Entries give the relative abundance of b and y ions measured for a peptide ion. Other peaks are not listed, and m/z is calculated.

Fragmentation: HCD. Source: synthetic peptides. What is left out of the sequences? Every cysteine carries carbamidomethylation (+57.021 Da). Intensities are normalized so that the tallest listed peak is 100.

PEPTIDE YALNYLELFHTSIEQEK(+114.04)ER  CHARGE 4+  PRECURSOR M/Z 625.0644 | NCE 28
175.119	10	y1
235.108	100	b2
273.653	2	y3^2+
304.162	19	y2
338.175	3	y4^2+
348.192	11	b3
402.204	8	y5^2+
462.235	15	b4
466.725	7	y6^2+
544.278	6	y12^3+
546.299	42	y3
566.783	3	y8^2+
587.292	6	y13^3+
617.307	7	y9^2+
624.987	9	y14^3+
625.298	70	b5
675.342	45	y4
679.341	22	y15^3+
683.346	3	b11^2+
685.837	17	y10^2+
717.355	22	y16^3+
726.862	8	b12^2+
738.382	3	b6
755.050	26	y17^3+
759.371	22	y11^2+
778.729	3	y18^3+
803.401	36	y5
815.913	32	y12^2+
847.925	4	b14^2+
867.425	4	b7
880.434	95	y13^2+
932.443	17	y6
936.976	84	y14^2+
1018.508	60	y15^2+
1045.527	3	y7
1075.529	30	y16^2+
1132.559	8	y8
1233.607	9	y9

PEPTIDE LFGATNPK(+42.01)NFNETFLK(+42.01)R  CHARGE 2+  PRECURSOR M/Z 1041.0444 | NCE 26
175.119	18	y1
261.160	6	b2
318.181	16	b3
345.224	18	y2
389.218	7	b4
458.309	18	y3
490.266	7	b5
604.309	23	b6
690.867	1	y10^2+
701.362	4	b7
706.425	20	y5
739.394	70	y11^2+
796.415	11	y12^2+
835.467	11	y6
846.939	4	y13^2+
871.467	7	b8
910.968	8	y15^2+
949.510	29	y7
984.502	4	y16^2+
985.510	7	b9
1096.579	28	y8
1132.579	3	b10
1210.621	36	y9
1375.664	2	b12
1380.727	8	y10
1477.780	100	y11
1591.823	15	y12
1692.870	5	y13

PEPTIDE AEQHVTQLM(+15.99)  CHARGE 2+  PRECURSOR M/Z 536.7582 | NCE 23
166.053	100	y1
201.087	6	b2
279.137	56	y2
329.146	1	b3
397.693	7	b7^2+
407.196	9	y3
436.718	3	y7^2+
454.235	11	b8^2+
466.204	7	b4
501.240	1	y8^2+
508.244	12	y4
565.273	24	b5
607.312	4	y5
666.321	19	b6
744.371	3	y6
794.379	57	b7
872.429	7	y7
907.463	99	b8